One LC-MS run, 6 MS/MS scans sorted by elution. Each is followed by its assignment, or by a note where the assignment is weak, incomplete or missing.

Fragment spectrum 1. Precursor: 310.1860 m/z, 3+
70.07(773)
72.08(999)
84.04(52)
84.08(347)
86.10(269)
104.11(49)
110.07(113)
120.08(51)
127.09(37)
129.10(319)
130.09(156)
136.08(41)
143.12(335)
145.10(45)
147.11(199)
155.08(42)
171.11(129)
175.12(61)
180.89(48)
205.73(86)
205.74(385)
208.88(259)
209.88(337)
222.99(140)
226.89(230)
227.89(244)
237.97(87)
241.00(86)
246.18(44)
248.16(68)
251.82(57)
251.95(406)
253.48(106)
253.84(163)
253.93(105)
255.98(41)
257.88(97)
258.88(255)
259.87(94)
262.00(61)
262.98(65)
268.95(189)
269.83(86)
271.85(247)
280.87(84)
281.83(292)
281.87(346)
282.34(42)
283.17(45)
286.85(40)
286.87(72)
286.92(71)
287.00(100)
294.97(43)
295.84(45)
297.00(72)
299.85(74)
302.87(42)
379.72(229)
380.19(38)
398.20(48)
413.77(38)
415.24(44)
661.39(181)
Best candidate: AAVVENVVK
Reliability: 0.55
Fragment matches: 72.08 (V immonium), 84.08 (K-17 immonium), 129.10 (y1-18), 147.11 (y1), 130.09 (y1-17), 84.04 (E-18 immonium), 246.18 (y2)

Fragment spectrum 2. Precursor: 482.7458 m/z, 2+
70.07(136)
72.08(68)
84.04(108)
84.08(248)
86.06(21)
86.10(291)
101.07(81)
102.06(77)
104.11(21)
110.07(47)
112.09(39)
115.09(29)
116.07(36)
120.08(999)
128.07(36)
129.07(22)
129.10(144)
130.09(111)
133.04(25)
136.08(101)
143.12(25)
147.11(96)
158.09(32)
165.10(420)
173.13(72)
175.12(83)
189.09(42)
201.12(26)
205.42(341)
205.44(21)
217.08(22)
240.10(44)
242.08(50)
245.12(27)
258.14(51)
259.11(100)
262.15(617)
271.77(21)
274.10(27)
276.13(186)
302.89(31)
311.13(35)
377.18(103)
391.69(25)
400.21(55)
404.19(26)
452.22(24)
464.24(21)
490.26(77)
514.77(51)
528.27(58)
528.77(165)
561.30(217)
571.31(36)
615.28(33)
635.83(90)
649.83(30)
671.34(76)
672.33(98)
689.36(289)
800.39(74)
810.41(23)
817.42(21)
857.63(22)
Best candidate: FGAQEEKR
Reliability: 0.55
Could also be: FQEERQK - 0.10
More than one sequence is compatible with the scan.
Fragment matches, assuming the first: 120.08 (F immonium), 689.36 (y5), 84.08 (K-17 immonium), 561.30 (y4), 276.13 (b3), 84.04 (E-18 immonium), 672.33 (y5-17), 175.12 (y1), 101.07 (Q immonium), 102.06 (E immonium), 671.34 (y5-18), 800.39 (y7-17), 400.21 (y7-18(2+)), 112.09 (R-17 immonium), 158.09 (y1-17), 404.19 (b4), 817.42 (y7)

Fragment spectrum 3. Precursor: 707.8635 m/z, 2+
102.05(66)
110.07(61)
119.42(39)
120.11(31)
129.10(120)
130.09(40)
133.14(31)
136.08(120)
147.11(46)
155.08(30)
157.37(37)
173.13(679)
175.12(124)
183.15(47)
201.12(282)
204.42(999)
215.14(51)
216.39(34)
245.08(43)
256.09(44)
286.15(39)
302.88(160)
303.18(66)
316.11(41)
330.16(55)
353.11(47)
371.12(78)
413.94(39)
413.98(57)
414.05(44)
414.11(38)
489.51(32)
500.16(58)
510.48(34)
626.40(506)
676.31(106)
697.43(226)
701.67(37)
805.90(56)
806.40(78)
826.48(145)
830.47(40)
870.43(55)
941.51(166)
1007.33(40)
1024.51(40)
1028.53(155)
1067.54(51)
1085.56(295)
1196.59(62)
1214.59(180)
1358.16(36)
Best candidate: SLEGSDEAPLLQR
Reliability: 0.99
Fragment matches: 173.13 (a2), 626.40 (y5), 1085.56 (y10), 201.12 (b2), 697.43 (y6), 1214.59 (y11), 941.51 (y8), 1028.53 (y9), 826.48 (y7), 175.12 (y1), 102.05 (E immonium), 303.18 (y2), 1196.59 (y11-18), 330.16 (b3), 1067.54 (y10-18), 245.08 (int DE), 316.11 (int DEA), 286.15 (y2-17)

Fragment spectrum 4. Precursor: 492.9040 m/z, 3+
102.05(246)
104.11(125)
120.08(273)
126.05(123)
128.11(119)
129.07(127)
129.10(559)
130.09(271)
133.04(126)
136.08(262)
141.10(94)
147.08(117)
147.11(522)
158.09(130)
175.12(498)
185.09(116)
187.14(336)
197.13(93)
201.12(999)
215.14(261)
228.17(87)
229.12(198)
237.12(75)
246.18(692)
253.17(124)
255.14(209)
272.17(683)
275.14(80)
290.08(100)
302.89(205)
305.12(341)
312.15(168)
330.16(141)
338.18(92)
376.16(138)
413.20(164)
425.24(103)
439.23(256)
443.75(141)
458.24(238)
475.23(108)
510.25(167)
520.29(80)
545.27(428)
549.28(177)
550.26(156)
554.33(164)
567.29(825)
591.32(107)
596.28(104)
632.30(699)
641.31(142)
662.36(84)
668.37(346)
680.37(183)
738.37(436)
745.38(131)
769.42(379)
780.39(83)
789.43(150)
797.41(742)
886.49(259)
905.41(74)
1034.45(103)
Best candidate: DITLEC(+57.02)ISSGEPR
Reliability: 0.99
Fragment matches: 201.12 (a2), 632.30 (y6), 272.17 (y2), 175.12 (y1), 545.27 (y5), 102.05 (E immonium), 458.24 (y4), 255.14 (y2-17), 229.12 (b2), 312.15 (b3-18), 330.16 (b3), 745.38 (y7), 158.09 (y1-17), 133.04 (C(cam) immonium), 425.24 (b4-18), 1034.45 (y9), 905.41 (y8)

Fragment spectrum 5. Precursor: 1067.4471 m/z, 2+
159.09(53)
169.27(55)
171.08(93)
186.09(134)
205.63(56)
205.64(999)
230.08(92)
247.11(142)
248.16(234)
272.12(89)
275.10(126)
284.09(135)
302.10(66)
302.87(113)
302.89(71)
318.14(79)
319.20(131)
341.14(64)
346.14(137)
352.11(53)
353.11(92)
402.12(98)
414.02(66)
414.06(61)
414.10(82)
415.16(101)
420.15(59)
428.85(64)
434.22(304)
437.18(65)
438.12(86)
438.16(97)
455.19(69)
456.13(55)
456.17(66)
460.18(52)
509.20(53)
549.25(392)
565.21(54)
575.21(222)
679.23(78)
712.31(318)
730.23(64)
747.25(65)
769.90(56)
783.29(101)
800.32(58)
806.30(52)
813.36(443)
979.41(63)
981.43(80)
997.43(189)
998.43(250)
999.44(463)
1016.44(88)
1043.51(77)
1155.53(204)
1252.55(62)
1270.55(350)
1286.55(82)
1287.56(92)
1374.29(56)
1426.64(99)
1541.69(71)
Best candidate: unidentified
Several fragments fit a peptide of similar m/z: QYANDNGVDGVWTYDDATK/2 at m/z 1066.46, with 248.16 (y2), 319.20 (y3), 434.22 (y4), 549.25 (y5), 712.31 (y6), 813.36 (y7), 999.44 (y8), 1155.53 (y10), 1270.55 (y11), 1426.64 (y13)

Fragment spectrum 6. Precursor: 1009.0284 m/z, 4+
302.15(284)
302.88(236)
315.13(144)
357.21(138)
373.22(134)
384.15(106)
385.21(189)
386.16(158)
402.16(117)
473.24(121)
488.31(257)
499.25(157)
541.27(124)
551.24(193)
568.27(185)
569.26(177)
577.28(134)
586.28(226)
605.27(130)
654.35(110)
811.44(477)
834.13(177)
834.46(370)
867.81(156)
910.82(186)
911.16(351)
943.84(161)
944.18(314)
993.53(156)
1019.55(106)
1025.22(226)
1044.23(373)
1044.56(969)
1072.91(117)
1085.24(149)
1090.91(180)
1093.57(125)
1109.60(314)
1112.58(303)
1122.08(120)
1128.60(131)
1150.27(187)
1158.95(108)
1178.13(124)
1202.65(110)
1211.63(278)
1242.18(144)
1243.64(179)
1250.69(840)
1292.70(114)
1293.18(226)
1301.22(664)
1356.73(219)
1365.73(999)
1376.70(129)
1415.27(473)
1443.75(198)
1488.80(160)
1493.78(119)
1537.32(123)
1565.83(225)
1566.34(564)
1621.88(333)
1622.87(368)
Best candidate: IAAENSIGM(+15.99)GPFVETPNALVIRDPITVPERPEDLEVK
Reliability: 0.90
Fragment matches: 1365.73 (y24(2+)), 1044.56 (y18-17(2+)), 1250.69 (y22(2+)), 1301.22 (y23(2+)), 1566.34 (y28(2+) 13C), 811.44 (y14(2+)), 1415.27 (y25(2+)), 1044.23 (y28(3+)), 834.46 (y22(3+) 13C), 1622.87 (y14 13C), 911.16 (y24(3+) 13C), 1621.88 (y14), 944.18 (y25(3+) 13C), 302.15 (int GPF), 1211.63 (y10), 488.31 (y4), 586.28 (b6), 1025.22 (y27(3+)), 1565.83 (y28(2+)), 1356.73 (y24-18(2+)), 385.21 (b4), 910.82 (y24(3+)), 568.27 (b6-18), 834.13 (y22(3+)), 569.26 (b6-17), 943.84 (y25(3+)), 1488.80 (y26(2+)), 386.16 (int AAEN), 499.25 (b5), 867.81 (y23(3+)), 1242.18 (y22-17(2+)), 315.13 (int AEN), 357.21 (y3-18), 1537.32 (y27(2+)), 473.24 (int PFVE), 402.16 (int AENS)

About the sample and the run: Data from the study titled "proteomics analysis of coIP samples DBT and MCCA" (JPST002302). The analysed material came from Mus musculus. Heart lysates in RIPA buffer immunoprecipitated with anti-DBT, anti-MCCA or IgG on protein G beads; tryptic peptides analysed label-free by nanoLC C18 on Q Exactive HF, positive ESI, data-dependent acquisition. Sample details: treatment: anti-MCCA antibody pull-down. The peptides result from digestion with trypsin. Fragmentation was done with HCD.